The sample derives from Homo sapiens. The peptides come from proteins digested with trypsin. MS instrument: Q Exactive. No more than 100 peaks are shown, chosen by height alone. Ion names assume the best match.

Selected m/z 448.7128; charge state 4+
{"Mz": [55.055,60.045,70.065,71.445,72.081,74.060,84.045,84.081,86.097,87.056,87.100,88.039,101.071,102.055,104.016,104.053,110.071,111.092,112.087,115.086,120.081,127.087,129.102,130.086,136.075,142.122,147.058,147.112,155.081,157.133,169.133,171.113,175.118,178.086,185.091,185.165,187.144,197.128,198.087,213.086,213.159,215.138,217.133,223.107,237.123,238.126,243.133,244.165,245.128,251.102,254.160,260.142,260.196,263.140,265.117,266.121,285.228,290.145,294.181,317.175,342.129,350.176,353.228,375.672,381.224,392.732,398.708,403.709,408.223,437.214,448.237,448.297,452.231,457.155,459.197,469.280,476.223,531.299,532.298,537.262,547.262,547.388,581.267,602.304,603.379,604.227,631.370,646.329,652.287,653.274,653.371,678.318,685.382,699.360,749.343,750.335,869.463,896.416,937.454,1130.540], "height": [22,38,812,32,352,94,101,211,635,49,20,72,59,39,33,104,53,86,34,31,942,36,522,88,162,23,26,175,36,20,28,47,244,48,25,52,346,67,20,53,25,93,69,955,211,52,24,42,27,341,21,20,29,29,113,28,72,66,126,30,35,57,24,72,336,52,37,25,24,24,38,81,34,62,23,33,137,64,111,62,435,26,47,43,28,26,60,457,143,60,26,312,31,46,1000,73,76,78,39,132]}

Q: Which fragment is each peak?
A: 175.118 = y1 +R | 290.145 = y2 +D | 437.214 = y3 +F | 581.267 = y5 +GS | 678.318 = y6 +P | 403.709 = y7^2+ +K | 937.454 = y8 +M | 243.133 = b2 +EL | 381.224 = b3-H2O | 102.055 = a1 | 215.138 = a2 | 896.416 = prec^2+ | 342.129 = int. PED | 457.155 = int. PEDD | 60.045 = immonium S | 70.065 = immonium P | 84.045 = immonium E-H2O | 84.081 = immonium K-NH3 | 86.097 = immonium L/I | 88.039 = immonium D | 104.053 = immonium M | 112.087 = immonium R-NH3 | 120.081 = immonium F | 87.100 = immonium L/I iso1

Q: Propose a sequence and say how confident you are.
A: ELRPEDDMKPGSFDR [confident, 99%]

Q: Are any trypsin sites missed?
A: It has none.

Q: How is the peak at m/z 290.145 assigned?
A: The signal at m/z 290.145 corresponds to y2, namely the last 2 residues (DR), charge 1+.

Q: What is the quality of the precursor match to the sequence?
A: Computed m/z 448.7137, giving -2.0 ppm error.